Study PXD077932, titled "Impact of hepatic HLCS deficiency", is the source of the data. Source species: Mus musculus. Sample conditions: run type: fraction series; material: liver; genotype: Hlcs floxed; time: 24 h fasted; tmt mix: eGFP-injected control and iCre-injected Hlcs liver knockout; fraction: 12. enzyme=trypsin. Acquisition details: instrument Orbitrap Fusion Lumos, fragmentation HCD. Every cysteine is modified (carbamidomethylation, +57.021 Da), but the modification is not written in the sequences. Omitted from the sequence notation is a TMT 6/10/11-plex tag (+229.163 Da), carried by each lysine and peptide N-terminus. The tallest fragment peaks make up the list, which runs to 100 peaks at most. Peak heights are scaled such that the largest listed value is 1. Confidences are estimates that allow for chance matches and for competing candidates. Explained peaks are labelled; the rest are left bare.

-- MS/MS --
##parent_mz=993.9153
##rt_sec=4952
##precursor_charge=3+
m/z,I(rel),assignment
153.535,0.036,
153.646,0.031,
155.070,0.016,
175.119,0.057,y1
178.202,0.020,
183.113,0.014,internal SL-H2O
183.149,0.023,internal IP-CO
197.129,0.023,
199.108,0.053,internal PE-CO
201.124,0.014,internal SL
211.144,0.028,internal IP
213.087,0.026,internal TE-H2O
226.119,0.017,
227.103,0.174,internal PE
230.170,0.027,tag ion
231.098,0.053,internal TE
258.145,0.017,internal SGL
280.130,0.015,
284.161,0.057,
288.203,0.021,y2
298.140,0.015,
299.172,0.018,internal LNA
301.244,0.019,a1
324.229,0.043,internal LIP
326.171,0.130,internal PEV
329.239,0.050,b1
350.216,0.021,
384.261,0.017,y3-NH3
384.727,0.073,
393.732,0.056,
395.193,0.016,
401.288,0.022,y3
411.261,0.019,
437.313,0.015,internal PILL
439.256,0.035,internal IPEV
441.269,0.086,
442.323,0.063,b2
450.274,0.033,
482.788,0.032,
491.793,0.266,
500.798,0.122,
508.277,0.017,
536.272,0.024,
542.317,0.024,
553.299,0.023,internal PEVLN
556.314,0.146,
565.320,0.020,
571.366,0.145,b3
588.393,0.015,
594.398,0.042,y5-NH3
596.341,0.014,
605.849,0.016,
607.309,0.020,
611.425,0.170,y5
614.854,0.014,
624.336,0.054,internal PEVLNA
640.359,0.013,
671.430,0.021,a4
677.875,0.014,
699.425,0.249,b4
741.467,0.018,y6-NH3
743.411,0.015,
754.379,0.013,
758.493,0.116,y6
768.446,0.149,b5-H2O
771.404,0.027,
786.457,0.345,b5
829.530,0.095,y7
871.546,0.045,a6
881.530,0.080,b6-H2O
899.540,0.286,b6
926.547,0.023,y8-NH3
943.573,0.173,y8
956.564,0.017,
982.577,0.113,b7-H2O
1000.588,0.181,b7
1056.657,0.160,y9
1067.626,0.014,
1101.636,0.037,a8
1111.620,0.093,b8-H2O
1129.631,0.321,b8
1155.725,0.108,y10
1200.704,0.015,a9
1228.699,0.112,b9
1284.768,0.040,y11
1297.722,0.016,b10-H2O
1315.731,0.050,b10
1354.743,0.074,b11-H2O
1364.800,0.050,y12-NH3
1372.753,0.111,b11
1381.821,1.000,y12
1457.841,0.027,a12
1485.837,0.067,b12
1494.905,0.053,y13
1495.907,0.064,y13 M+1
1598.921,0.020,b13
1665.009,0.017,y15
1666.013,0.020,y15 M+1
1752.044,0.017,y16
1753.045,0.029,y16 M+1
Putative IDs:
#1 VLEQSLTEVSGLIPEVLNAFPILLR 99%
Modifications: only the fixed ones
Calculated mass: 2978.7259 Da
Mass error: -0.6 ppm
Share of listed intensity explained: 81%
Backbone bonds with an ion: 23 of 24
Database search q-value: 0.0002
Source protein: Cytochrome P450 2D9 (Cyp2d9, P11714)
Protein positions: 211-235
Observed mass: 2978.724 Da
Stretches of unproven order: P21-I22